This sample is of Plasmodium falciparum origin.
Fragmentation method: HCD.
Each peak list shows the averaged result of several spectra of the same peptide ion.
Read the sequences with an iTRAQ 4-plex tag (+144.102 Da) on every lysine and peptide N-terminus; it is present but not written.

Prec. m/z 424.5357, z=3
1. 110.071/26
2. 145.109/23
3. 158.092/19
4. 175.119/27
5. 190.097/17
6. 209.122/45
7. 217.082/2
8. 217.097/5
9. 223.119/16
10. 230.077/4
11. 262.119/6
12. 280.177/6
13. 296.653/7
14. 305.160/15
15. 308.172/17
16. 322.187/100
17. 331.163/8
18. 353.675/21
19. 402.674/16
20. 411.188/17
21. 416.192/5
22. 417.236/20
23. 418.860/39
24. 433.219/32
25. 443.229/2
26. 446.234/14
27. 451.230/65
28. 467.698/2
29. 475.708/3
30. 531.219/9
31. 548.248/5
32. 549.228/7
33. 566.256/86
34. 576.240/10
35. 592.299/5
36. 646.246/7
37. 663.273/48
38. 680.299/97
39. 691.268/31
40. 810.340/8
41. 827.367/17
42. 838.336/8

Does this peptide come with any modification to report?
Negative.

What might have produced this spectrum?
YHFNDEFR
Confidence: very strong

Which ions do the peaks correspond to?
H immonium: 110.071
intact tag: 145.109
y1-NH3: 158.092
y1: 175.119
b2++: 223.119
int. ND: 230.077
int. FN: 262.119
a1: 280.177
b3++: 296.653
y2-NH3: 305.160
b1: 308.172
y2: 322.187
b4++: 353.675
b5-NH3++: 402.674
b5++: 411.188
a2: 417.236
precursor-NH3+++: 418.860
y3-H2O: 433.219
y3: 451.230
b6++: 475.708
y4-H2O: 548.248
y4: 566.256
b3: 592.299
y5-NH3: 663.273
y5: 680.299
y6-NH3: 810.340
y6: 827.367

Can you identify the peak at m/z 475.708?
m/z 475.708: b6++, the first 6 residues (YHFNDE), charge 2+.

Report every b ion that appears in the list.
b1, b2, b3, b4, b5 and b6.